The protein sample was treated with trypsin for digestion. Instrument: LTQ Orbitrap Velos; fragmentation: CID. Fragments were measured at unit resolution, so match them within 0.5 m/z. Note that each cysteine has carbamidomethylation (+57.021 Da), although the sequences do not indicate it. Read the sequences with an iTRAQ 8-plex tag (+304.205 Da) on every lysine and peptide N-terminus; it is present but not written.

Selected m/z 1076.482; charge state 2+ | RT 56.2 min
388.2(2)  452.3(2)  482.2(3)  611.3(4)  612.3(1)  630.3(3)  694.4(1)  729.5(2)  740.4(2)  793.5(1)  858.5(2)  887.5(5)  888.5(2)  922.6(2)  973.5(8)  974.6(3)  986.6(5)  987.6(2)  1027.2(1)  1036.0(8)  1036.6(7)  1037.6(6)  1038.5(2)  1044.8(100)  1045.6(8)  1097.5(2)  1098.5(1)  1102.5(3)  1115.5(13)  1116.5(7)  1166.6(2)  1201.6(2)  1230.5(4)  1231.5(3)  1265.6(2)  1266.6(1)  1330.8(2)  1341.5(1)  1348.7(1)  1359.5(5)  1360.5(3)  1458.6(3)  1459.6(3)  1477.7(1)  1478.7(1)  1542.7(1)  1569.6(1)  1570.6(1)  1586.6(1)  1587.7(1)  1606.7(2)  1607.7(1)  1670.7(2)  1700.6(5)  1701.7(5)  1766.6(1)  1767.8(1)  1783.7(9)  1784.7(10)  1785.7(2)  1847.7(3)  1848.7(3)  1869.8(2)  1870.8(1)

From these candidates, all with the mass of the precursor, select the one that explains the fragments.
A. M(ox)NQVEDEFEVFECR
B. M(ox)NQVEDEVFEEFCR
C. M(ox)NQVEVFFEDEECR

B, i.e. M(ox)NQVEDEVFEEFCR. The matched b and y ions number 15 for A, 20 for B and 10 for C.

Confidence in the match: almost certain, 99%
Assigned peaks:
| m/z | ion |
|---|---|
| 482.2 | y3 |
| 611.3 | y4 |
| 612.3 | y4 iso1 |
| 740.4 | y5 |
| 887.5 | y6 |
| 888.5 | y6 iso1 |
| 986.6 | y7 |
| 987.6 | y7 iso1 |
| 1097.5 | y8-H2O |
| 1115.5 | y8 |
| 1116.5 | y8 iso1 |
| 1166.6 | b7 |
| 1230.5 | y9 |
| 1231.5 | y9 iso1 |
| 1359.5 | y10 |
| 1360.5 | y10 iso1 |
| 1458.6 | y11 |
| 1459.6 | y11 iso1 |
| 1700.6 | y13 |
| 1701.7 | y13 iso1 |